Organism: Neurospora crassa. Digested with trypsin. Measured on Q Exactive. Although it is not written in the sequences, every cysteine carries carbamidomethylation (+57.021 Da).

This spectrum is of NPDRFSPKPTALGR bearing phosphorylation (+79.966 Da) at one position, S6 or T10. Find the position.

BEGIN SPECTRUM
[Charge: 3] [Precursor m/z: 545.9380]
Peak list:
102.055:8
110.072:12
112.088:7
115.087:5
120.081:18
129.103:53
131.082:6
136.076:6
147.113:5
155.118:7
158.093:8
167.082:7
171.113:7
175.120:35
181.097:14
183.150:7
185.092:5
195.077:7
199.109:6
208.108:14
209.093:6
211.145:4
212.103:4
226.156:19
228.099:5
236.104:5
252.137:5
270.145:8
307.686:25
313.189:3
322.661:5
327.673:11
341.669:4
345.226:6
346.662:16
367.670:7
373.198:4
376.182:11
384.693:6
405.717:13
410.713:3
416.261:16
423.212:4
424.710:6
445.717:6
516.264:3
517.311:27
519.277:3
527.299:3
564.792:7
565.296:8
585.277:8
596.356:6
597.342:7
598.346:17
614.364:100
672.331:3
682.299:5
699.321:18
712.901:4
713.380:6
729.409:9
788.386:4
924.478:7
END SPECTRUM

y6^2 at 307.686, y5 at 517.311 and y6 at 614.364: consistent with S6, not with T10. The site is S6, and the peptide is written NPDRFS[Phospho]PKPTALGR.

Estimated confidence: 99%
Explained peaks:
175.120  y1
345.226  y3
416.261  y4
517.311  y5
614.364  y6
307.686  y6^2
212.103  b2
158.093  y1-NH3
596.356  y6-H2O
597.342  y6-NH3
195.077  b2-NH3
699.321  b6-H3PO4
924.478  b8-H3PO4
171.113  LG internal
181.097  PT-H2O internal
199.109  PT internal
226.156  PK internal
252.137  PTA-H2O internal
270.145  PTA internal
112.088  imm R-NH3
120.081  imm F